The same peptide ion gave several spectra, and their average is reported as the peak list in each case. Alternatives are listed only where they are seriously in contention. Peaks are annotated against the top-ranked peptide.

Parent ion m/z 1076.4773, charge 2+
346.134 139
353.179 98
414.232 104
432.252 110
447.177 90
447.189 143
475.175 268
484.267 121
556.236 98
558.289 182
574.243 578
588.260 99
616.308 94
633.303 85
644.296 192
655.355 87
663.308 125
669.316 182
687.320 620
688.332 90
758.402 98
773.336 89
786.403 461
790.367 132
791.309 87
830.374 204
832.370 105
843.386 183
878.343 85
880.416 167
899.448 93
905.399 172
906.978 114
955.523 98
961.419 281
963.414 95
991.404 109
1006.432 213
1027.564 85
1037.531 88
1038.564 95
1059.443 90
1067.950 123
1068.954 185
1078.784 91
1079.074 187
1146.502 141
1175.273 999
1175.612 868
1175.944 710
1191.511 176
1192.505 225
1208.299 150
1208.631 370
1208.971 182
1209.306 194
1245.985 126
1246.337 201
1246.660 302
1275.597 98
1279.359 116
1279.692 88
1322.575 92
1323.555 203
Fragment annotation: 961.419 is b8, 1192.505 is y10 13C, 1006.432 is y8, 830.374 is b7, 644.296 is b6, 1191.511 is y10, 905.399 is y7, 1146.502 is b10, 790.367 is y6, 1067.950 is p-NH3 2+, 484.267 is b5, 432.252 is y3, 991.404 is y16 2+, 616.308 is a6, 1322.575 is y11, 1059.443 is y9-H2O, 773.336 is y6-NH3
Proposed sequence: GLLEAC(cam)WMNATDQDDWVK, 0.99
Modified residues: carbamidomethylation on C6
Molecular formula: C93H138N24O31S2
Theoretical neutral mass: 2150.9401 Da
Bond coverage: 9 of 17
Stretches of unproven order: G1-L2, L3-A5, N9-A10, Q13-D15, W16-K18

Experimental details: The sample is from Zea mays. Fragmentation = CID.